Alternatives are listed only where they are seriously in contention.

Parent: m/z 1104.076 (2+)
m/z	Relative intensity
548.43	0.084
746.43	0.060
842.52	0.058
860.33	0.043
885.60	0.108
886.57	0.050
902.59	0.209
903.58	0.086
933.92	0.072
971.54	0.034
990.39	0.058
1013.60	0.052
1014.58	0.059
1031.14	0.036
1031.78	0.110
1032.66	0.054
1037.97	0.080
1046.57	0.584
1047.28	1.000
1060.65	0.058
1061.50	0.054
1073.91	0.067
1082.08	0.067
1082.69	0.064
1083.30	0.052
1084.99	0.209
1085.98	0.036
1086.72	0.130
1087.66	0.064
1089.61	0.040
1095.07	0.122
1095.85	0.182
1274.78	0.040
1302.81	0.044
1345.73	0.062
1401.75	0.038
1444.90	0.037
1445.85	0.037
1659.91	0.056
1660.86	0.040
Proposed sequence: DLLFGSIVAMEEPTRPIYR
Chance of being right: 99%
Modified residues: none; Molecular formula: C100H159N25O29S; Theoretical neutral mass: 2206.1456 Da; Matched intensity: 47%; Species: Mus musculus; Neutral mass: 2206.137 Da; Order not shown by the fragments: L2-I7, V8-E11, P13-R15, P16-R19
Explained peaks: 548.43: y4, 746.43: b7, 885.60: y7-NH3, 886.57: y7-NH3 M+1, 902.59: y7, 903.58: y7 M+1, 1013.60: y8-H2O, 1014.58: y8-NH3, 1031.78: y8, 1032.66: y8 M+1, 1046.57: y18++, 1095.07: precursor-H2O++, 1095.85: precursor-NH3++, 1274.78: y10-NH3, 1345.73: y11-NH3, 1444.90: y12-NH3, 1445.85: y12-NH3 M+1, 1659.91: b15, 1660.86: b15 M+1

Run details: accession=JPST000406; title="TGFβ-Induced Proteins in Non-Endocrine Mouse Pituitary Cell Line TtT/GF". In terms of species, the sample is from Mus musculus. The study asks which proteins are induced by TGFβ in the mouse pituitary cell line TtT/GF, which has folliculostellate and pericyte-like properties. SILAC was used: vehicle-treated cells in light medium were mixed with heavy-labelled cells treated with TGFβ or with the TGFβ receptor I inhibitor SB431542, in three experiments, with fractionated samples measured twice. The sample: strain: TtT/GF; material: cultured cells; silac mix: vehicle (light) and TGFβ (heavy); fraction: fraction 4. Protein cleavage by trypsin. Data acquired on LTQ Orbitrap. Expect fragment mass errors of up to 0.5 m/z.